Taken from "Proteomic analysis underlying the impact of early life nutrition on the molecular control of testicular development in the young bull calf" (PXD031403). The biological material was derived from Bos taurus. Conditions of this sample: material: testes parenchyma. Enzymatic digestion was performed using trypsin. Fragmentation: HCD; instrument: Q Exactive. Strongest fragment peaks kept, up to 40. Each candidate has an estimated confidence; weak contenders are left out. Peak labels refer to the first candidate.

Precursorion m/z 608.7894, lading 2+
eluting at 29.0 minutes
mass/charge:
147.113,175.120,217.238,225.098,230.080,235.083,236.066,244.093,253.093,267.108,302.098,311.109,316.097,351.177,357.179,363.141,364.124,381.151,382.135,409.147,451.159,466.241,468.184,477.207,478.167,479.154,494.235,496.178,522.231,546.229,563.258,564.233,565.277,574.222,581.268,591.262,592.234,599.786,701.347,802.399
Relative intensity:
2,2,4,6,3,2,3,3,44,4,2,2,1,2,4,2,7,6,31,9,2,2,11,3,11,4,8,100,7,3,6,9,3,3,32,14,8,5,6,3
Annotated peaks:
175.120 → y1
701.347 → y5
351.177 → y5++
802.399 → y6
302.098 → b3
599.786 → precursor-H2O++
Best hit: EGDLTHFNQR
Chance of being right: 90%
Lower-ranked matches: none
PTMs: none | Mass error: +0.8 ppm | Cleavages seen: 4 of 9 | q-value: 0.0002 | Taxon: Bos taurus | Observed mass: 1215.564 Da